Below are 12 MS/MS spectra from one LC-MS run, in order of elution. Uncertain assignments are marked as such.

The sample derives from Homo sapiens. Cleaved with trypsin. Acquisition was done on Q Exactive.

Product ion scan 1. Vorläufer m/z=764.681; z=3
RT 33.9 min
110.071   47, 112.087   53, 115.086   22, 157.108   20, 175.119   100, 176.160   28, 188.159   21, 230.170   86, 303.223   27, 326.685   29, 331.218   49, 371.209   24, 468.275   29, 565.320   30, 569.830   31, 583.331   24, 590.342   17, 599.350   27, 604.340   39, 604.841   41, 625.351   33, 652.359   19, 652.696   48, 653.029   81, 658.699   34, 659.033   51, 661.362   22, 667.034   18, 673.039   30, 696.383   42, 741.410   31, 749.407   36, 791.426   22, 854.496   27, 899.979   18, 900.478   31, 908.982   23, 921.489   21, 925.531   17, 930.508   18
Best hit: [+229.1629]-THTTALAGRS[+79.9663]PS[+79.9663]PAS[+79.9663]GRR (confidence 90%)
Molecular formula: C82[13C]4H150N30[15N]O36P3; Matched intensity: 51%
Matched peaks:
110.071  imm. H
112.087  imm. R-NH3
157.108  y1-H2O
175.119  y1
230.170  intact tag
303.223  a1
326.685  b4-H2O²⁺
331.218  b1
371.209  b5²⁺
468.275  b2
569.830  b9²⁺
604.340  b10-H3PO4²⁺
604.841  b10-H3PO4²⁺ isotope
625.351  y6-H3PO4
652.359  b4-H2O
741.410  b5
854.496  b6
925.531  b7

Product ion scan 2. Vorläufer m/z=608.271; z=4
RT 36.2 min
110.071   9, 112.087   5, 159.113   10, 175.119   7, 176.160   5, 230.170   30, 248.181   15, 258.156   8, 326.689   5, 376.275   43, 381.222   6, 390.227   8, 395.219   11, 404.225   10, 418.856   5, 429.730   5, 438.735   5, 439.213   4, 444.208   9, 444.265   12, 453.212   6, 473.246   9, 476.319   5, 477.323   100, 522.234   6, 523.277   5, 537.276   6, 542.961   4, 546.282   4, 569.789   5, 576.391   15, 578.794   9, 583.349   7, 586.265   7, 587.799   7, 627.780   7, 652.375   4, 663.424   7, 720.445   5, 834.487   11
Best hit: [+229.1629]-GRAS[+79.9663]SHS[+79.9663]S[+79.9663]QTQGGGSVTK[+229.1629] (confidence 20%); alternatively [+229.1629]-GRASS[+79.9663]HS[+79.9663]S[+79.9663]QTQGGGSVTK[+229.1629] (confidence 15%); alternatively [+229.1629]-GRAS[+79.9663]SHS[+79.9663]SQT[+79.9663]QGGGSVTK[+229.1629] (confidence 10%); alternatively [+229.1629]-GRAS[+79.9663]SHSS[+79.9663]QT[+79.9663]QGGGSVTK[+229.1629] (confidence 10%)
The peaks do not settle the modification site.
Matched peaks, taking the likeliest candidate:
110.071  imm. H
112.087  imm. R-NH3
230.170  intact tag
376.275  y1
404.225  b6-H3PO4²⁺
444.208  b6-H2O²⁺
453.212  b6²⁺
477.323  y2
576.391  y3
583.349  b4-H3PO4
663.424  y4
720.445  y5
834.487  y7

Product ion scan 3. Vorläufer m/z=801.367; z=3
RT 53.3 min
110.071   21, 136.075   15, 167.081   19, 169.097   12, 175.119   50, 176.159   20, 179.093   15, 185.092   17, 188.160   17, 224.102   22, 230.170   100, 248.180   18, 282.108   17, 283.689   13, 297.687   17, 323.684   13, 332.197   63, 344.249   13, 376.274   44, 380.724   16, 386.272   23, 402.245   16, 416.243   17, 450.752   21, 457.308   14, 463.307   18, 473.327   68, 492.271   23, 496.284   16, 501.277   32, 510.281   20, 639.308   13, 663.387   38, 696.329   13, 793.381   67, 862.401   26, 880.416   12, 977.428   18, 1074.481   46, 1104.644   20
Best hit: [+229.1629]-RAHS[+79.9663]PAS[+79.9663]TLPNSPGSTFER with an M+1 precursor (confidence 40%); alternatively [+229.1629]-RAHS[+79.9663]PAST[+79.9663]LPNSPGSTFER with an M+1 precursor (confidence 30%); alternatively [+229.1629]-RAHS[+79.9663]PASTLPNS[+79.9663]PGSTFER with an M+1 precursor (confidence 25%)
The peaks do not settle the modification site.
Matched peaks, taking the likeliest candidate:
110.071  imm. H
167.081  internal SP-H2O
169.097  internal PA
175.119  y1
185.092  internal SP
230.170  intact tag
297.687  b3²⁺
332.197  b4-H3PO4²⁺
380.724  b5-H3PO4²⁺
386.272  b1
416.243  b6-H3PO4²⁺
457.308  b2
639.308  y5
663.387  b4-H3PO4
696.329  y6
793.381  y7
862.401  y8-H2O
880.416  y8
977.428  y9-NH3
1074.481  y10-NH3

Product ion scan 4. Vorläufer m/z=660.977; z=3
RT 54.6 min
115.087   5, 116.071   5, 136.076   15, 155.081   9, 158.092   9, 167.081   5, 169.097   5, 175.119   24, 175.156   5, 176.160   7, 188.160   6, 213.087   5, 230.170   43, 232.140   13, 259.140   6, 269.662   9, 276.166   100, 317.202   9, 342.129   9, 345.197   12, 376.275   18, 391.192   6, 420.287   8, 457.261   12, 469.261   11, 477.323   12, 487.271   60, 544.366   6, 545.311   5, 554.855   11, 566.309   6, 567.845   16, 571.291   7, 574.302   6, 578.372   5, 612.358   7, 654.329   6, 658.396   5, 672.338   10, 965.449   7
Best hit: [+229.1629]-DPETY[+79.9663]EVDSGTTK[+229.1629] with an M+1 precursor (confidence 65%); alternatively [+229.1629]-DPETYEVDS[+79.9663]GTTK[+229.1629] with an M+1 precursor (confidence 15%)
The peaks do not settle the modification site.
Matched peaks, taking the likeliest candidate:
136.076  imm. Y
230.170  intact tag
317.202  a1
345.197  b1
376.275  y1
477.323  y2
571.291  b3
578.372  y3
654.329  b4-H2O
672.338  b4

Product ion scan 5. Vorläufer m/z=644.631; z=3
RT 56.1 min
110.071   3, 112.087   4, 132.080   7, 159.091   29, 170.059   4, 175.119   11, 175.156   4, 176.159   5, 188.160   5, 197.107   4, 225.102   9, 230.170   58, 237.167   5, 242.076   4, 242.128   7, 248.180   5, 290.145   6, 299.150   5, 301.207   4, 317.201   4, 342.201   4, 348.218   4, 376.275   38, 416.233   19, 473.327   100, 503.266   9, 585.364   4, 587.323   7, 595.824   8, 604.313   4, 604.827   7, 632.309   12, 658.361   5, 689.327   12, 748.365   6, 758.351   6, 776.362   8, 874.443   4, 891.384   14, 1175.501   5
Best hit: [+229.1629]-ADSEGSN[+0.9840]S[+79.9663]GGTWPK[+229.1629] (confidence 90%)
Molecular formula: C73[13C]8H125N18[15N]2O32P; Matched intensity: 72%
Matched peaks:
159.091  imm. W
230.170  intact tag
237.167  y2²⁺
301.207  b1
376.275  y1
416.233  b2
473.327  y2
503.266  b3
604.313  a4
632.309  b4
689.327  b5
748.365  a6
758.351  b6-H2O
776.362  b6
891.384  b7
1175.501  b11-H3PO4

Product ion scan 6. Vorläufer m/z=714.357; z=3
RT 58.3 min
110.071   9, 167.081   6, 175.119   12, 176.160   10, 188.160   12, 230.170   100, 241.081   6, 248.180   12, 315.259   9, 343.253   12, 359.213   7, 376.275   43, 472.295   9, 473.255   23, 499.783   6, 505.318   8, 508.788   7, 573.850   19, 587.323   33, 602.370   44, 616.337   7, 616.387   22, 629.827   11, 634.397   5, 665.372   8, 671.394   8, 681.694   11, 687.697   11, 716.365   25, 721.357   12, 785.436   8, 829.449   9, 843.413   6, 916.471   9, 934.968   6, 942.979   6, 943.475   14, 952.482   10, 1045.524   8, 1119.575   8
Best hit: [+229.1629]-LEDQ[+0.9840]LS[+79.9663]EGRNSPEK[+229.1629] (confidence 90%)
Molecular formula: C81[13C]8H148N21[15N]2O35P; Matched intensity: 58%
Matched peaks:
230.170  intact tag
315.259  a1
343.253  b1
376.275  y1
472.295  b2
499.783  y7-H2O²⁺
505.318  y2
508.788  y7²⁺
587.323  b3
602.370  y3
671.394  y4-H2O
681.694  precursor-H3PO4³⁺
716.365  b4
721.357  b11-H3PO4²⁺
785.436  y5-H2O
829.449  b5

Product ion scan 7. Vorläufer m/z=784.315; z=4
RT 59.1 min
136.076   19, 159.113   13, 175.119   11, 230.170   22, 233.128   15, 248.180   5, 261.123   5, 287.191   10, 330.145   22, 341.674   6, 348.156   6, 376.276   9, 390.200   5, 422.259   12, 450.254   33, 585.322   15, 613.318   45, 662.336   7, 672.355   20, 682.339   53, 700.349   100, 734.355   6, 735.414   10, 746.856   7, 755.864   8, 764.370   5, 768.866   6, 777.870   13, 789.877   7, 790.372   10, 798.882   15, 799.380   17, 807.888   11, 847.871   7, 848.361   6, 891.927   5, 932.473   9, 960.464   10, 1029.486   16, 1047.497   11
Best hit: unassigned

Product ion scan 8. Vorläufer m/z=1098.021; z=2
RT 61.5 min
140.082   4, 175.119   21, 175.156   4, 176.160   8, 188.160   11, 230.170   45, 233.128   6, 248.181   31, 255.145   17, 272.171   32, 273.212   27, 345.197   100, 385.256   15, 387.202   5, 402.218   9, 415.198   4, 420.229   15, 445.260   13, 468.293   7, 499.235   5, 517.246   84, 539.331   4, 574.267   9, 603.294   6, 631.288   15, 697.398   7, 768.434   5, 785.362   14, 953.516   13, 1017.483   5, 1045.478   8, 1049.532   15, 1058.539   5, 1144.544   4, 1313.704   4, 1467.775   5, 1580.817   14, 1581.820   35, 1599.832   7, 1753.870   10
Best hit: [+229.1629]-DSNGPSDPGGGIEMSEFIR with an M+1 precursor (confidence 60%)
Matched peaks:
175.119  y1
230.170  intact tag
345.197  b1
603.294  b4

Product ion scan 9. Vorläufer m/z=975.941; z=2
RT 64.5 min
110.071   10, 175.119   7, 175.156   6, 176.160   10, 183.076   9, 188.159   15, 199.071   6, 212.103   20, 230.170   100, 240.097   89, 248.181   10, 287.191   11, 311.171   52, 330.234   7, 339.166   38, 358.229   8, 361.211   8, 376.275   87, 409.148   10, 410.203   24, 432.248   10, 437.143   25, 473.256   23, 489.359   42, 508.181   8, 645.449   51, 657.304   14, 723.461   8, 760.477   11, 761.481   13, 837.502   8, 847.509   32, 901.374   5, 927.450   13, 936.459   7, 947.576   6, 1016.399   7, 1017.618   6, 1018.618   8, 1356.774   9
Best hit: [+229.1629]-GADS[+79.9663]DEDDNSFLK[+229.1629] (confidence 99%)
Molecular formula: C73[13C]8H126N17[15N]2O34P; Matched intensity: 38%
Matched peaks:
230.170  intact tag
287.191  b1
330.234  a2
358.229  b2
376.275  y1
473.256  b3
489.359  y2
657.304  b5-H3PO4
723.461  y4
837.502  y5
901.374  b7-H3PO4
1016.399  b8-H3PO4

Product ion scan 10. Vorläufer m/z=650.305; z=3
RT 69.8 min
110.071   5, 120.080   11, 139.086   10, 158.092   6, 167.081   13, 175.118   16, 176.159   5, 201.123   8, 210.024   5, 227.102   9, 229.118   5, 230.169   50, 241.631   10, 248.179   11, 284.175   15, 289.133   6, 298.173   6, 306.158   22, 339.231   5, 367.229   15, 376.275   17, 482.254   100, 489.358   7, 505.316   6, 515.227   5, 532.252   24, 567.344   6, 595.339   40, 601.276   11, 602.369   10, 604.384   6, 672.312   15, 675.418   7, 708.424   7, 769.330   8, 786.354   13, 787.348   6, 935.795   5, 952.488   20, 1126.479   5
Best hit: [+229.1629]-HDILEDINAS[+79.9663]PEMR (confidence 99%)
Molecular formula: C76[13C]4H131N21[15N]O30PS; Matched intensity: 73%
Matched peaks:
110.071  imm. H
158.092  y1-NH3
175.118  y1
201.123  internal DI-CO
227.102  internal PE
229.118  internal DI
230.169  intact tag
241.631  b2²⁺
289.133  y2-NH3
298.173  b3²⁺
306.158  y2
339.231  a1
367.229  b1
482.254  b2
515.227  y4-NH3
532.252  y4
567.344  a3
595.339  b3
601.276  y5-H3PO4
672.312  y6-H3PO4
708.424  b4
786.354  y7-H3PO4
952.488  b6

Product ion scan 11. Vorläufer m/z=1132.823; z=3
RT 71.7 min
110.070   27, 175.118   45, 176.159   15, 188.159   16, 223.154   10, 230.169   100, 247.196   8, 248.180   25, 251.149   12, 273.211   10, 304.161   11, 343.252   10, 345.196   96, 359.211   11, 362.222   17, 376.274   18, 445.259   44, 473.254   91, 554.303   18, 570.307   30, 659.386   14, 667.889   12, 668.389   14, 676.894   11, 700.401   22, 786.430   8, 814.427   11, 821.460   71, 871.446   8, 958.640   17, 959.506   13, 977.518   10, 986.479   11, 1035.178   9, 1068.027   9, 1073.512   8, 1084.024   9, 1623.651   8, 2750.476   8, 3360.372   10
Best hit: [+229.1629]-DQPPFGDS[+79.9663]DDS[+79.9663]VEADK[+229.1629]SS[+79.9663]PGIHLER (confidence 85%); alternatively [+229.1629]-DQPPFGDS[+79.9663]DDS[+79.9663]VEADK[+229.1629]S[+79.9663]SPGIHLER (confidence 10%)
The peaks do not settle the modification site.
Molecular formula: C129[13C]8H215N34[15N]2O58P3; Matched intensity: 70%
Matched peaks, taking the likeliest candidate:
110.070  imm. H
175.118  y1
223.154  internal IH-CO
230.169  intact tag
251.149  internal IH
304.161  y2
345.196  b1
445.259  a2
473.254  b2
554.303  y4
570.307  b3
667.889  y10-H3PO4²⁺
668.389  y10-H3PO4²⁺ isotope
786.430  a5
814.427  b5
821.460  y7
871.446  b6
977.518  y9-H3PO4
986.479  b7

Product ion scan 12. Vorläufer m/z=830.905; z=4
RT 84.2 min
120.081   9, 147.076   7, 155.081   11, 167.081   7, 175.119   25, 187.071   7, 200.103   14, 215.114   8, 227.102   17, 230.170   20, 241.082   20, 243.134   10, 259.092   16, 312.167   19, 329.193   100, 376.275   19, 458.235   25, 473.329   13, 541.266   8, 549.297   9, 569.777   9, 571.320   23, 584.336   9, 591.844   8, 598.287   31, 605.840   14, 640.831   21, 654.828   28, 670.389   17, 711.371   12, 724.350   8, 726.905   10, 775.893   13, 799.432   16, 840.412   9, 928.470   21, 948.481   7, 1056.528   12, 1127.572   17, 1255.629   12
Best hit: [+229.1629]-RESAAS[+79.9663]GLGGLLEEEGAGAGAAQEEVLEPGR with an M+1 precursor (confidence 55%); alternatively [+229.1629]-RES[+79.9663]AASGLGGLLEEEGAGAGAAQEEVLEPGR with an M+1 precursor (confidence 40%)
The peaks do not settle the modification site.
Matched peaks, taking the likeliest candidate:
155.081  internal PG
175.119  y1
187.071  internal EG
200.103  internal AQ
215.114  y2-NH3
227.102  internal EP
230.170  intact tag
241.082  internal EE-H2O
243.134  internal LE
259.092  internal EE
312.167  y3-NH3
329.193  y3
458.235  y4
541.266  b8²⁺
549.297  b10-H3PO4²⁺
569.777  b9²⁺
571.320  y5
584.336  b3-H2O
598.287  b10²⁺
605.840  b11-H3PO4²⁺
654.828  b11²⁺
670.389  y6
711.371  b12²⁺
726.905  b13-H3PO4²⁺
775.893  b13²⁺
799.432  y7
840.412  b14²⁺
928.470  y8
948.481  b18-H3PO4²⁺
1056.528  y9
1127.572  y10
1255.629  y12